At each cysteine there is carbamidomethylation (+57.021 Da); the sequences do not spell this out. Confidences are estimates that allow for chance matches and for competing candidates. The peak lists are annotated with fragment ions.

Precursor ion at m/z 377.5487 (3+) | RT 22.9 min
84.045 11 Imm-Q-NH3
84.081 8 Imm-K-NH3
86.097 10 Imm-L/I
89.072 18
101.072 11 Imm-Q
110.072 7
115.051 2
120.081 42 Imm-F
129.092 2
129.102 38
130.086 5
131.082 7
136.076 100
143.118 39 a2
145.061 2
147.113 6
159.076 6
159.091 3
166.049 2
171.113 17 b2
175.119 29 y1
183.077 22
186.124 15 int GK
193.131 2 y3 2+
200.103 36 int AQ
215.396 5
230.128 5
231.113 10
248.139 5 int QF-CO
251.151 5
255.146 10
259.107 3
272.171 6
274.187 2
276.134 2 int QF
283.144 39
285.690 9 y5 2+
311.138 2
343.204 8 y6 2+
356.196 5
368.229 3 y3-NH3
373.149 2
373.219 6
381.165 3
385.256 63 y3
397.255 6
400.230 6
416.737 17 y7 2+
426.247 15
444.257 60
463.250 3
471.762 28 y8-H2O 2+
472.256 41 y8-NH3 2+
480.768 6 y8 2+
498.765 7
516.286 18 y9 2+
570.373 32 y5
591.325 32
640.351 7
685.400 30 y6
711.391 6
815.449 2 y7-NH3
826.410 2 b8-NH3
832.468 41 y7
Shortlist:
1) VAQFDGKPLR | 0.99
Calculated mass: 1129.6244 Da; Error: -0.1 ppm; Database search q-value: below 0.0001; Protein: Chaperone protein HtpG (htpG, Q0RIP0); Measured neutral mass: 1129.624 Da; Order not fixed by the main ion series: G6-K7, P8-L9

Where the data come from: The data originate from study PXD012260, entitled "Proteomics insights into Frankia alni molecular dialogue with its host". Material from Frankia alni ACN14a was analysed. Recorded for this sample: strain: ACN14a. Protease for the digest: trypsin. Acquisition instrument: Q Exactive.